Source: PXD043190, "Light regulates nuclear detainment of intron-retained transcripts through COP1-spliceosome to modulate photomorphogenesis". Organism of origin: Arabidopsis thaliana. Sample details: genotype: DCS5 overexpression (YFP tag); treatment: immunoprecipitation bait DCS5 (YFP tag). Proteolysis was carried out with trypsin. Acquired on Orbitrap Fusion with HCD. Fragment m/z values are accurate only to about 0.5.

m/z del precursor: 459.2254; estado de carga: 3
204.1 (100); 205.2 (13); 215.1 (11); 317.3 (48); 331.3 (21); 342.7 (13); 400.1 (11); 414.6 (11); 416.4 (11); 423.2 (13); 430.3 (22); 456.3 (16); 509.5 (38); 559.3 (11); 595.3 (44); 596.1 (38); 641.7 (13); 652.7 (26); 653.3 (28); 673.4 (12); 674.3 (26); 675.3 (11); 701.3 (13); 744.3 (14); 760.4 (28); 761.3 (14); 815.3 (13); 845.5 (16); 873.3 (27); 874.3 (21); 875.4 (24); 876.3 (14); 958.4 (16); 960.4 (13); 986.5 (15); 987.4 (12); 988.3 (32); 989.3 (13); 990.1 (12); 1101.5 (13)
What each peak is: 204.1 -> y2, 317.3 -> y3, 331.3 -> a4, 416.4 -> y7²⁺, 430.3 -> y4 or b5, 509.5 -> y9²⁺, 595.3 -> y11²⁺, 653.3 -> y12²⁺, 701.3 -> b7, 815.3 -> b8
Leading candidate: ADGDADRNMILGK [99%]
Mods: none; Molecular formula: C55H94N18O21S; Intensity explained: 40%; Bonds covered: 8 of 12; Cleavage: one end was not made by the enzyme